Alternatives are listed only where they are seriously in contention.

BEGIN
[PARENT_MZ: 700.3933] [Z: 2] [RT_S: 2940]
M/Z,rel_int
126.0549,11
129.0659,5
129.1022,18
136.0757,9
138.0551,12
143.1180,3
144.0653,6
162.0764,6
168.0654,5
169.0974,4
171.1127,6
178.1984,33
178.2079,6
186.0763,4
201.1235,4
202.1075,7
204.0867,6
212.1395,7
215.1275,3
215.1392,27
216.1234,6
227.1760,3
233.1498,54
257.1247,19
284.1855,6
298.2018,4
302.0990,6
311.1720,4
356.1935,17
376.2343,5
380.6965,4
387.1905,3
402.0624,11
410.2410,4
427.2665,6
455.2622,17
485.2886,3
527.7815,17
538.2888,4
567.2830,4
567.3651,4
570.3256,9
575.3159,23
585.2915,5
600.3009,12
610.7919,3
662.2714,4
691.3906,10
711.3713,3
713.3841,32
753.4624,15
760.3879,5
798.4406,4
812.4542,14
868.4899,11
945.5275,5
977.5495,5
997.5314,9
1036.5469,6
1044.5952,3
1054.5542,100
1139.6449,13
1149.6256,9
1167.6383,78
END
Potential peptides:
#1 AGQVVKGLDEGILT (prob. 99%)
Modified residues: none; Theoretical neutral mass: 1398.7718 Da; Cleavages seen: 9 of 13; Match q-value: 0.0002; Residues whose order the peaks leave open: A1-G2, K6-L8, L13-T14
Matched peaks:
129.0659: b(2)+
143.1180: int. GL-CO
171.1127: int. GL
215.1392: y(2)-H2O+
227.1760: int. IL
233.1498: y(2)+
257.1247: b(3)+
302.0990: int. DEG
356.1935: b(4)+
427.2665: a(5)+
455.2622: b(5)+
527.7815: b(11)++
575.3159: b(12)-H2O++
691.3906: prec-H2O++
753.4624: b(8)+
868.4899: b(9)+
945.5275: y(9)+
997.5314: b(10)+
1036.5469: b(11)-H2O+
1044.5952: y(10)+
1054.5542: b(11)+
1139.6449: a(12)+
1149.6256: b(12)-H2O+
1167.6383: b(12)+

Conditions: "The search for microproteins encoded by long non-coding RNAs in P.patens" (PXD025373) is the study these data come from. The specimen is from Physcomitrium patens. The sample: material: gametophore; extract: endogenous peptides. Enzyme field: none; sample not digested. Precursors were fragmented using HCD; instrument: Q Exactive HF.